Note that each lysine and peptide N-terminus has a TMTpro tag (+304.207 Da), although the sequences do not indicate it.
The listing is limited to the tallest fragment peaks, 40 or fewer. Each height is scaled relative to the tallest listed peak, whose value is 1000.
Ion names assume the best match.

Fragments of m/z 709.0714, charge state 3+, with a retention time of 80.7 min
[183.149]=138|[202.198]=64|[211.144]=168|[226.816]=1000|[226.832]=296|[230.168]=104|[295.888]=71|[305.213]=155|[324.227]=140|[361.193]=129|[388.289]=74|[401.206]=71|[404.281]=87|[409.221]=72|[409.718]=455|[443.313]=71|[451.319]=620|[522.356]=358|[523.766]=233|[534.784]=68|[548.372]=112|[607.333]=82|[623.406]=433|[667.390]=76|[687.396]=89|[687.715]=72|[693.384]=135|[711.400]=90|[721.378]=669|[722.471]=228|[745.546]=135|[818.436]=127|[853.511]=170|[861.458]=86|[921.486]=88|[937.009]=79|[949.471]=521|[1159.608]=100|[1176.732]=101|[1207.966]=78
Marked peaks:
- y1 +K, 451.319
- y2 +A, 522.356
- y3 +T, 623.406
- y4 +V, 722.471
- y5 +M, 853.511
- y8 +PII, 1176.732
- b3 +SQS, 607.333
- b4 +N, 721.378
- b5 +P, 818.436
- b6 +M, 949.471
- b8 +PI, 1159.608
- a4, 693.384
- int. PI-CO, 183.149
- int. PI, 211.144
- int. PII, 324.227
- cleaved tag, 305.213
Rank 1: SQSNPMPIIMVTAK
Est. probability: 0.99
PTMs: only the fixed ones | Monoisotopic mass: 2124.1932 Da | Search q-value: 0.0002 | Neutral mass: 2124.192 Da | Order not shown by the fragments: S1-S3, P7-I8

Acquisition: Protease used: trypsin. Measured on Orbitrap Fusion Lumos.